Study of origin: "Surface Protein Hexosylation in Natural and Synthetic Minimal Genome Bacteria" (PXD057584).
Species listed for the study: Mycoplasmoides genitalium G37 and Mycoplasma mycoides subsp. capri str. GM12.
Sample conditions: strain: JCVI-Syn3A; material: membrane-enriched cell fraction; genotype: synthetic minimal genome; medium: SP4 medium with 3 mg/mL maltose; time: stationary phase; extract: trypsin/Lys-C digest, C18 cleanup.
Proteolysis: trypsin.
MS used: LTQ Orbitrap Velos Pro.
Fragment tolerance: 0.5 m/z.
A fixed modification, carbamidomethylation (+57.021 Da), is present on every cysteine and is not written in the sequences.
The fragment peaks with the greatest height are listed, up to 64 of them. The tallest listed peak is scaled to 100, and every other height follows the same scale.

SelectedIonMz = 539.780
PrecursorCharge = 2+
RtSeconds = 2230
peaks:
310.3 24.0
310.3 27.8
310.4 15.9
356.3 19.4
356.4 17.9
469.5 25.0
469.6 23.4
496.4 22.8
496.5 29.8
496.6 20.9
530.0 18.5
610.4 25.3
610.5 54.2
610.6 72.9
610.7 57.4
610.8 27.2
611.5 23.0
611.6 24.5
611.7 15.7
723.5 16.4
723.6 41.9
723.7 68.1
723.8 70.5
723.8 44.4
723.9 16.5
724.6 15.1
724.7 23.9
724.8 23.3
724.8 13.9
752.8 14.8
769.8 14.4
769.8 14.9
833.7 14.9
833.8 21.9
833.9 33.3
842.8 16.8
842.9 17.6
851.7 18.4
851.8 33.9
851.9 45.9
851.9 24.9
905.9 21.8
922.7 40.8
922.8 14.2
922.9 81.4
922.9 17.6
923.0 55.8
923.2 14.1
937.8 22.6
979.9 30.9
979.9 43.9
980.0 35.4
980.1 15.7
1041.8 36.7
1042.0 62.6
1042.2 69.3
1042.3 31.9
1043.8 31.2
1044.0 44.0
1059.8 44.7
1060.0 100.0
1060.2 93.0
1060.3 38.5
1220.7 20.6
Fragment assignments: 310.3 y(2)+ +YK; 496.5 y(4)+ +GE; 610.6 y(5)+ +N; 723.8 y(6)+ +L; 851.9 y(7)+ +Q; 922.9 y(8)+ +A; 979.9 y(9)+ +G; 356.3 b(4)+; 469.5 b(5)+ +L; 769.8 b(8)+ +NGE; 833.8 y(7)-H2O+; 905.9 y(8)-NH3+; 752.8 b(8)-NH3+
Suggested sequence: VGAQLNGEYK
Match probability: 0.90
Calculated mass: 1077.5455 Da | Intensity explained: 23% | Backbone bonds with an ion: 7 of 9 | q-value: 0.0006 | From protein: L-lactate dehydrogenase (ldh, P62054) | Position in protein: 257-266